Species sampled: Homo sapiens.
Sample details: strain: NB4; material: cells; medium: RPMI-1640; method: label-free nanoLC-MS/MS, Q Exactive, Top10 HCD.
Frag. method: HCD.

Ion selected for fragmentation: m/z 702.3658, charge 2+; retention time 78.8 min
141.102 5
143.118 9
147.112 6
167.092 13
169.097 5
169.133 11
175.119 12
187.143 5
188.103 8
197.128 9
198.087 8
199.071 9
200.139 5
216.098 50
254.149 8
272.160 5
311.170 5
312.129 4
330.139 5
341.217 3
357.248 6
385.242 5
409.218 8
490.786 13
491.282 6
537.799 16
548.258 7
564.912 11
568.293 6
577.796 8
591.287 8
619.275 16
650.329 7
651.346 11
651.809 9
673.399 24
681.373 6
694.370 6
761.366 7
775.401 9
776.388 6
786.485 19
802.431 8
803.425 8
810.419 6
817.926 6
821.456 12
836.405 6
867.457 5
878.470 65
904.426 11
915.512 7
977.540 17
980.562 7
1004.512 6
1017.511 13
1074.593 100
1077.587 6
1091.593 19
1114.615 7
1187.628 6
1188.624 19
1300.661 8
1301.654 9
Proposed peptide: NTNPVGGLLEYAR - very high
Formula: C61H98N18O20
Monoisotopic mass: 1402.7205 Da
Mass error: -2.4 ppm
Bonds covered: 8 of 12
Residues whose order the peaks leave open: N1-T2, G7-L8, L9-E10, Y11-A12
Explained peaks: [(169.133, "int. PV-CO"), (175.119, "y1"), (188.103, "a2"), (197.128, "int. PV"), (198.087, "b2-H2O"), (199.071, "b2-NH3"), (216.098, "b2"), (254.149, "int. PVG"), (311.170, "int. NPV"), (312.129, "b3-H2O"), (330.139, "b3"), (341.217, "int. GGLL"), (409.218, "y3"), (537.799, "y10²⁺"), (651.346, "y5"), (821.456, "y7"), (878.470, "y8"), (977.540, "y9"), (1074.593, "y10"), (1188.624, "y11")]